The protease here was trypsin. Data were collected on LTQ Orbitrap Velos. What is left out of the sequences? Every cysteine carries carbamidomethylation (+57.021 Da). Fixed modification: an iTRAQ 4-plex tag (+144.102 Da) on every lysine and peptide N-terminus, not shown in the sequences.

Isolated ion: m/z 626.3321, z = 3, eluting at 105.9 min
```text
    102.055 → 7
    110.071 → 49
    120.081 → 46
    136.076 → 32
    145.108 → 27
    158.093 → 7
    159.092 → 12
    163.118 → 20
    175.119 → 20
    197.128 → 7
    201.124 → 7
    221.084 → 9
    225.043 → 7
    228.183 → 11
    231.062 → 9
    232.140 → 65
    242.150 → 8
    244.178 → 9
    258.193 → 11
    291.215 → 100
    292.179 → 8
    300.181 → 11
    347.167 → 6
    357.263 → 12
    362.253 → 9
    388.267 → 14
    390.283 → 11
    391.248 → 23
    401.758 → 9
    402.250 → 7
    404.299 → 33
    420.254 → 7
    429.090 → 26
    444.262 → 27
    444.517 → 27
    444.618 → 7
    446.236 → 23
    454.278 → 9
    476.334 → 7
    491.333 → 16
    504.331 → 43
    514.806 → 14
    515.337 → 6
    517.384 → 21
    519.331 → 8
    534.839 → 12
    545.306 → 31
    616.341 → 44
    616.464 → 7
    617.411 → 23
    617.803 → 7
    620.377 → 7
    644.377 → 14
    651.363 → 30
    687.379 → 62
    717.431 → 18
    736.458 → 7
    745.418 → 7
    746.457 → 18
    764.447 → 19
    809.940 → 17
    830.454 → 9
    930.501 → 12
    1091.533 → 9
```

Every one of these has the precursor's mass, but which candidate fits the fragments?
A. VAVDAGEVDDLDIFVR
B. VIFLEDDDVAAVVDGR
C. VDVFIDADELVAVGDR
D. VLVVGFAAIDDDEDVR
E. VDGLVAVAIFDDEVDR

Pick B, VIFLEDDDVAAVVDGR.

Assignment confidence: 99%
Matched peaks: y2 (232.140), y7 (687.379), imm(F) (120.081), y6 (616.341), b3 (504.331), y5 (545.306), intact tag (145.108), y4 (446.236), b4 (617.411), y1 (175.119), b5 (746.457), b2 (357.263), b8 (1091.533), b1 (244.178), internal VAA (242.150), a3 (476.334), imm(E) (102.055), y1-NH3 (158.093), y3 (347.167)